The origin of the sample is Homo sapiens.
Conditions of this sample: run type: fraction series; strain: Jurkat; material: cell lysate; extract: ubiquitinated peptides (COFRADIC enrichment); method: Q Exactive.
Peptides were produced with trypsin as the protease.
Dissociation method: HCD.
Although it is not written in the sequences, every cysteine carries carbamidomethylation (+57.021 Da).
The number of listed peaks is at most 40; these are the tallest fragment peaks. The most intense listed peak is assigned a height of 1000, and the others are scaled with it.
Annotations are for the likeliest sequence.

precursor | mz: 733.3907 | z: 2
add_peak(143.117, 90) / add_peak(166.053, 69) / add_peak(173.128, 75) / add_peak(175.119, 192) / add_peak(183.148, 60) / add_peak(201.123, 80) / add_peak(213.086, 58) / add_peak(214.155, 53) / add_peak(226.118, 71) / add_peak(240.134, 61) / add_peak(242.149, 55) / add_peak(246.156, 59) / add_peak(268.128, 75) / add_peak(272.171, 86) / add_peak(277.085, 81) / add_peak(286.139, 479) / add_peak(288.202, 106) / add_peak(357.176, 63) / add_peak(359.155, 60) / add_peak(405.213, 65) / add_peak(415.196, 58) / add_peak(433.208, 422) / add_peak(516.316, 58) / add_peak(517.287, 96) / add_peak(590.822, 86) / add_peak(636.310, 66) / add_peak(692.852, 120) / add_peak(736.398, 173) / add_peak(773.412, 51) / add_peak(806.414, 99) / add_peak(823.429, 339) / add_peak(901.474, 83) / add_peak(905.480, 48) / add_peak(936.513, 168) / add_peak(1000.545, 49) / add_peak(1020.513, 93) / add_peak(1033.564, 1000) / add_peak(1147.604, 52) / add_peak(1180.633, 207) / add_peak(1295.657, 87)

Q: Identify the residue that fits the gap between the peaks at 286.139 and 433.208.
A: The gap amounts to 147.069; the matching residue is phenylalanine (F) at residue mass 147.068.

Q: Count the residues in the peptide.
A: The peptide is 12 residues long.

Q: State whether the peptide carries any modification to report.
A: Yes, it has acetylation on the N-terminus.

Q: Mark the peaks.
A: 143.117 (a1+) | 173.128 (internal LS-CO) | 175.119 (y1+) | 201.123 (internal LS) | 268.128 (b2-H2O+) | 286.139 (b2+) | 288.202 (y2+) | 357.176 (b6-NH3++) | 405.213 (a3+) | 415.196 (b3-H2O+) | 433.208 (b3+) | 516.316 (y4+) | 517.287 (y9++) | 590.822 (y10++) | 736.398 (y6+) | 823.429 (y7+) | 936.513 (y8+) | 1033.564 (y9+) | 1180.633 (y10+) | 1295.657 (y11+)

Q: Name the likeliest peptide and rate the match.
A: [+42.0106]-KDFPLSGYVELR (99%)

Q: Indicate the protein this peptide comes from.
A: NADH dehydrogenase [ubiquinone] iron-sulfur protein 3, mitochondrial (NDUFS3, O75489), residues 200 to 211.